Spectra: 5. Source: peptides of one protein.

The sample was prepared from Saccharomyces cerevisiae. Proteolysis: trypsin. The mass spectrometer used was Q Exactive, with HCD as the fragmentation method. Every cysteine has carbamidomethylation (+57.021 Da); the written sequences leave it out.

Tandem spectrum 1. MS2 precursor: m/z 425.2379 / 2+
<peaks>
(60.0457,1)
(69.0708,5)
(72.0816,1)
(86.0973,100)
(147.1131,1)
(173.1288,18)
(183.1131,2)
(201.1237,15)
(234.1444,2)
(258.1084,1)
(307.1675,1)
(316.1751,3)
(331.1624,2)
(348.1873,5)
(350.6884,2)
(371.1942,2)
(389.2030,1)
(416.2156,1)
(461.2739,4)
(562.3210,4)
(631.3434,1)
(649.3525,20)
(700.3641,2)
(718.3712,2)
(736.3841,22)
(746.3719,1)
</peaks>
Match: ISSTLNSK (99%)
Interpreted peaks: [(60.0457, "imm(S)"), (86.0973, "imm(L/I)"), (147.1131, "y1+"), (173.1288, "a2+"), (183.1131, "b2-H2O+"), (201.1237, "b2+"), (234.1444, "y2+"), (316.1751, "y6-H2O++"), (331.1624, "y3-NH3+"), (348.1873, "y3+"), (371.1942, "b4-H2O+"), (389.2030, "b4+"), (416.2156, "internal STLN"), (461.2739, "y4+"), (562.3210, "y5+"), (631.3434, "y6-H2O+"), (649.3525, "y6+"), (718.3712, "y7-H2O+"), (736.3841, "y7+")]

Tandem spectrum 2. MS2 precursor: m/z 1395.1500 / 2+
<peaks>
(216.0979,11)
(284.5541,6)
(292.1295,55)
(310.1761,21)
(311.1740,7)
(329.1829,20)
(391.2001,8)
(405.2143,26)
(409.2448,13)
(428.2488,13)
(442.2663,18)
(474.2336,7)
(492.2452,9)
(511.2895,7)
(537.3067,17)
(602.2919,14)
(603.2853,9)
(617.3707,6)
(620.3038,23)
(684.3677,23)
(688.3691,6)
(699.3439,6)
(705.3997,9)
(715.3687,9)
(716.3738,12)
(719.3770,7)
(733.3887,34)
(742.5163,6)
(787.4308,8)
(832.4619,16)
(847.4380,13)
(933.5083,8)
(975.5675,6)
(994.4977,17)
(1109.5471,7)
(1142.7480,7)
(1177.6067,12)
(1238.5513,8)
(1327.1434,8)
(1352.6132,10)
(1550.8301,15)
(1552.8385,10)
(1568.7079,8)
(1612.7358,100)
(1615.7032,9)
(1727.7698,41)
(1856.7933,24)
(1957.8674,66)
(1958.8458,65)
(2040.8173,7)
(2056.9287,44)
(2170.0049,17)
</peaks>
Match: YQLSQIVTEDPYNEDFYFQVYK (99%)
Interpreted peaks: [(216.0979, "internal SQ"), (292.1295, "b2+"), (310.1761, "y2+"), (311.1740, "internal QLS-H2O"), (329.1829, "internal QLS"), (391.2001, "internal QVY"), (405.2143, "b3+"), (409.2448, "y3+"), (428.2488, "internal SQIV"), (442.2663, "internal LSQI"), (474.2336, "b4-H2O+"), (492.2452, "b4+"), (537.3067, "y4+"), (602.2919, "b5-H2O+"), (603.2853, "b5-NH3+"), (620.3038, "b5+"), (684.3677, "y5+"), (715.3687, "b6-H2O+"), (716.3738, "b6-NH3+"), (733.3887, "b6+"), (832.4619, "b7+"), (847.4380, "y6+"), (933.5083, "b8+"), (994.4977, "y7+"), (1109.5471, "y8+"), (1238.5513, "y9+"), (1352.6132, "y10+"), (1612.7358, "y12+"), (1727.7698, "y13+"), (1856.7933, "y14+"), (1957.8674, "y15+"), (2056.9287, "y16+"), (2170.0049, "y17+")]

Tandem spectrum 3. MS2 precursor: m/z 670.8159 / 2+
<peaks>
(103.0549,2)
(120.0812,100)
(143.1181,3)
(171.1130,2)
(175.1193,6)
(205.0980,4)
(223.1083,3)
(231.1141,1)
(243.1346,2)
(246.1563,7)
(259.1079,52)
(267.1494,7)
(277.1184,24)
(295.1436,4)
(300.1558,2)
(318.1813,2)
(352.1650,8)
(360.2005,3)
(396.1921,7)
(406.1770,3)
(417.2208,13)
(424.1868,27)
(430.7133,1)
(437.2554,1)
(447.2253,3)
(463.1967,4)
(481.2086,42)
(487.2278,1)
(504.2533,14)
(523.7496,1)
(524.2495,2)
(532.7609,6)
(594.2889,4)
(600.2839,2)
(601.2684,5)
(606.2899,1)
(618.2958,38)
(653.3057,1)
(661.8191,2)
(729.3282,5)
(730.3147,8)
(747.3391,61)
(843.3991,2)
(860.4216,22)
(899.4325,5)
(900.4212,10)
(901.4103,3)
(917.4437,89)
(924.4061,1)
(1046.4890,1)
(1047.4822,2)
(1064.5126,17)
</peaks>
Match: (ac)-SFFGLENSGNAR (99%)
Interpreted peaks: [(120.0812, "imm(F)"), (143.1181, "internal GL-CO"), (171.1130, "internal GL"), (175.1193, "y1+"), (205.0980, "internal FG"), (243.1346, "internal LE"), (246.1563, "y2+"), (259.1079, "b2-H2O+"), (267.1494, "internal FF-CO"), (277.1184, "b2+"), (295.1436, "internal FF"), (300.1558, "internal GLE"), (318.1813, "internal FGL"), (352.1650, "internal FFG"), (360.2005, "y3+"), (396.1921, "a3+"), (406.1770, "b3-H2O+"), (417.2208, "y4+"), (424.1868, "b3+"), (430.7133, "y8++"), (447.2253, "internal FGLE"), (463.1967, "b4-H2O+"), (481.2086, "b4+"), (487.2278, "y5-NH3+"), (504.2533, "y5+"), (523.7496, "y10-H2O++"), (524.2495, "y10-NH3++"), (532.7609, "y10++"), (594.2889, "b5+"), (600.2839, "y6-H2O+"), (601.2684, "y6-NH3+"), (606.2899, "y11++"), (618.2958, "y6+"), (729.3282, "y7-H2O+"), (730.3147, "y7-NH3+"), (747.3391, "y7+"), (843.3991, "y8-NH3+"), (860.4216, "y8+"), (899.4325, "y9-H2O+"), (900.4212, "y9-NH3+"), (917.4437, "y9+"), (924.4061, "b8+"), (1047.4822, "y10-NH3+"), (1064.5126, "y10+")]

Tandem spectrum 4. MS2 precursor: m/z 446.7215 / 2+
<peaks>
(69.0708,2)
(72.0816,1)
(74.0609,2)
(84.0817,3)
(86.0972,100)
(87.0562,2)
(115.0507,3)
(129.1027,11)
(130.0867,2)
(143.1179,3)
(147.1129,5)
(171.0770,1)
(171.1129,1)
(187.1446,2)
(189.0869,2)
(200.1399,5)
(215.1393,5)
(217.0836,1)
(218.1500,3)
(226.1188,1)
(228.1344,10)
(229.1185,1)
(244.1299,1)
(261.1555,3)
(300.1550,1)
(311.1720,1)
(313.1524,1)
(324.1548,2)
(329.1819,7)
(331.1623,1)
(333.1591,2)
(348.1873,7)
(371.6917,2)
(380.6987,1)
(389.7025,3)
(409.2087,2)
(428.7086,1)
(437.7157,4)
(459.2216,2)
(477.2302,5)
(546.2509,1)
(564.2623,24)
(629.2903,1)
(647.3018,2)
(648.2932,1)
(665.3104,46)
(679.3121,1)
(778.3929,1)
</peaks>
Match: GGITSESNK (99%)
Interpreted peaks: [(74.0609, "imm(T)"), (84.0817, "imm(K-NH3)"), (86.0972, "imm(L/I)"), (87.0562, "a2+"), (115.0507, "b2+"), (129.1027, "y1-H2O+"), (130.0867, "y1-NH3+"), (143.1179, "internal GI-CO"), (147.1129, "y1+"), (171.0770, "internal TS-H2O"), (171.1129, "internal GI"), (187.1446, "internal IT-CO"), (189.0869, "internal TS"), (200.1399, "a3+"), (215.1393, "internal IT"), (217.0836, "internal SE"), (228.1344, "b3+"), (244.1299, "y2-NH3+"), (261.1555, "y2+"), (311.1720, "b4-H2O+"), (324.1548, "y6-H2O++"), (329.1819, "b4+"), (331.1623, "y3-NH3+"), (333.1591, "y6++"), (348.1873, "y3+"), (380.6987, "y7-H2O++"), (389.7025, "y7++"), (409.2087, "y8-H2O++"), (437.7157, "parent-H2O++"), (459.2216, "y4-H2O+"), (477.2302, "y4+"), (546.2509, "y5-H2O+"), (564.2623, "y5+"), (647.3018, "y6-H2O+"), (665.3104, "y6+"), (778.3929, "y7+")]

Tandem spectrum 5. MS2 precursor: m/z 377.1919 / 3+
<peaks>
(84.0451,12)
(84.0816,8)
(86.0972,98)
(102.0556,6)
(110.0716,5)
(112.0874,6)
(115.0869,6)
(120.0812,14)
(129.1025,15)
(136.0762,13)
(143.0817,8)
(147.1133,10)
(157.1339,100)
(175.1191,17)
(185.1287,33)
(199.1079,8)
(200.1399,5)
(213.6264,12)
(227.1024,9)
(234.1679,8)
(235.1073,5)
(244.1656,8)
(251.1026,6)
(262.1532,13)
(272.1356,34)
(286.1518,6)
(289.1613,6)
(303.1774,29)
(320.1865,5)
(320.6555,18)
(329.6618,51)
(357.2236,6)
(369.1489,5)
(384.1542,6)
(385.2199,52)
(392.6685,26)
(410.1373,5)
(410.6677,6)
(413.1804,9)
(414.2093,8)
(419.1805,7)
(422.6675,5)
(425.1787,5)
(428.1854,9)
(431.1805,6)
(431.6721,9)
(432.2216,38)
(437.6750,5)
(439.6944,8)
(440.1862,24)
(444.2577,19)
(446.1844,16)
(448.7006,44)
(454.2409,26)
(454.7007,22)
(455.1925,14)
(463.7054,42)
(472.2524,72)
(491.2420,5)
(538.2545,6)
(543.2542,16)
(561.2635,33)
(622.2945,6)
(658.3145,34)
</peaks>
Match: RDLSPEEQR (99%)
Interpreted peaks: [(84.0451, "imm(E-H2O)"), (86.0972, "imm(L/I)"), (102.0556, "imm(E)"), (112.0874, "imm(R-NH3)"), (175.1191, "y1+"), (199.1079, "internal PE-CO"), (227.1024, "internal PE"), (272.1356, "b2+"), (286.1518, "y2-NH3+"), (303.1774, "y2+"), (320.6555, "y5-H2O++"), (329.6618, "y5++"), (357.2236, "a3+"), (385.2199, "b3+"), (414.2093, "y3-H2O+"), (432.2216, "y3+"), (444.2577, "a4+"), (454.2409, "b4-H2O+"), (472.2524, "b4+"), (543.2542, "y4-H2O+"), (561.2635, "y4+"), (658.3145, "y5+")]

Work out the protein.
Deadenylation-dependent mRNA-decapping factor PAT1 (PAT1, P25644).

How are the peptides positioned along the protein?
SFFGLENSGNAR (2-13), RDLSPEEQR (252-260), YQLSQIVTEDPYNEDFYFQVYK (290-311), GGITSESNK (316-324), ISSTLNSK (395-402).

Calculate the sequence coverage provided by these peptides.
Of the 796 residues in the protein, the peptides cover 60, or 8%.